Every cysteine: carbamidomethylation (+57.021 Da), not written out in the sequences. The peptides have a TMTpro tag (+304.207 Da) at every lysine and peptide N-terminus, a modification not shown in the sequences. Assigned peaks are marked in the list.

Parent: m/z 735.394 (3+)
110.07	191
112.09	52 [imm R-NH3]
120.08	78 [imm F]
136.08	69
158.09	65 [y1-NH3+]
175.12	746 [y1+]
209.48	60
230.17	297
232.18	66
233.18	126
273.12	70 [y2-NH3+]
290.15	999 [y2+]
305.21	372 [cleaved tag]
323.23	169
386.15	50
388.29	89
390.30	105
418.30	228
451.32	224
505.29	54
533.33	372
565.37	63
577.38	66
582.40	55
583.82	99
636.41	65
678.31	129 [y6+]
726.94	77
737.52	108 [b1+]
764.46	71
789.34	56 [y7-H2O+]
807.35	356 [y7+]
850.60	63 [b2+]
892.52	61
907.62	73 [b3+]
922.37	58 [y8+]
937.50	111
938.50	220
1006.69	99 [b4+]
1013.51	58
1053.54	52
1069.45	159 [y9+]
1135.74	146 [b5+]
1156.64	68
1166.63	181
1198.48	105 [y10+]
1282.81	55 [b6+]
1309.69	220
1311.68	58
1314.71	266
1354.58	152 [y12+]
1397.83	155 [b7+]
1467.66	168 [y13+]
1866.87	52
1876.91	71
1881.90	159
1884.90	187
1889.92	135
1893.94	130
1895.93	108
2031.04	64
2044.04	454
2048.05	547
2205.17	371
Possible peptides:
1) KLGVEFDETTADDR [confident, 99%]
Molecular formula: C83[13C]14H156N20[15N]4O33 | Monoisotopic mass: 2203.1618 Da | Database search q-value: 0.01 | Protein: Fatty acid-binding protein, heart (FABP3, P05413) | Protein positions: 66-79 | Order not shown by the fragments: T9-D12

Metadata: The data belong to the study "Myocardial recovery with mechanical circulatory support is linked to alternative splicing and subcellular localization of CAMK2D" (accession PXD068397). The sample under study is from Homo sapiens. Digestion protease: trypsin. The spectra were recorded on Q Exactive HF-X. Fragment m/z values are singly charged equivalents where a charge could be assigned, and as recorded otherwise.